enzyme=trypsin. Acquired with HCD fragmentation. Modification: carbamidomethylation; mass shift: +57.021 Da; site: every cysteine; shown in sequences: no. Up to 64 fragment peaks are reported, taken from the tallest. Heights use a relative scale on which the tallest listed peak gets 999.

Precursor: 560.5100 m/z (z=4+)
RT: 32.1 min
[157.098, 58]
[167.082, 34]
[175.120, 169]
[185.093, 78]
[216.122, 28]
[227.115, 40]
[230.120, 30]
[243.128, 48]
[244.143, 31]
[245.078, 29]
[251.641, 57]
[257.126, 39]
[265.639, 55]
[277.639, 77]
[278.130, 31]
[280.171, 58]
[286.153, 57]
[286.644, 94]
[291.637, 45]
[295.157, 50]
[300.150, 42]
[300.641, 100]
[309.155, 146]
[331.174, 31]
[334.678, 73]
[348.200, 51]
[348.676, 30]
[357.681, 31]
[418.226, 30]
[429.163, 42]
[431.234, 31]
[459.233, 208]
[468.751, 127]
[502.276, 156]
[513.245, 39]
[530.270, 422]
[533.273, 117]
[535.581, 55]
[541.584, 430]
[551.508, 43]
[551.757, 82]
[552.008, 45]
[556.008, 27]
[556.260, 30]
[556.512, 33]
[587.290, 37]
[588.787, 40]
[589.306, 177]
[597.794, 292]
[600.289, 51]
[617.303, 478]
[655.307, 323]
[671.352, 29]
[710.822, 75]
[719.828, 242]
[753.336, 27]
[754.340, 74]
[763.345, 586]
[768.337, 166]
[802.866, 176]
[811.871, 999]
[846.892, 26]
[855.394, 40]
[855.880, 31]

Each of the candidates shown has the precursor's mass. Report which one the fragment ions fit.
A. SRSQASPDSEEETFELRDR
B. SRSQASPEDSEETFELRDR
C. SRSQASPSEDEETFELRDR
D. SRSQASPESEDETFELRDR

Option C: SRSQASPSEDEETFELRDR.

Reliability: 0.99
Fragment assignments:
157.098 → int SP-CO
167.082 → int SP-H2O
175.120 → y1
185.093 → int SP
227.115 → b2-NH3
230.120 → b4++
244.143 → b2
245.078 → int ED
257.126 → b5-NH3++
265.639 → b5++
280.171 → y4++
300.150 → b6-H2O++
300.641 → b6-NH3++
309.155 → b6++
331.174 → b3
348.676 → b7-H2O++
357.681 → b7++
418.226 → y6++
429.163 → int PSED
431.234 → a4
459.233 → b4
468.751 → y7++
502.276 → a5
513.245 → b5-NH3
530.270 → b5
533.273 → y8++
541.584 → y13+++
556.008 → parent-H2O++++
556.260 → parent-NH3++++
556.512 → parent-NH3++++ isotope
588.787 → y9-H2O++
589.306 → a6
597.794 → y9++
617.303 → b6
655.307 → y10++
671.352 → y5-NH3
710.822 → y11-H2O++
719.828 → y11++
754.340 → y12-H2O++
763.345 → y12++
802.866 → y13-H2O++
811.871 → y13++
855.394 → y14++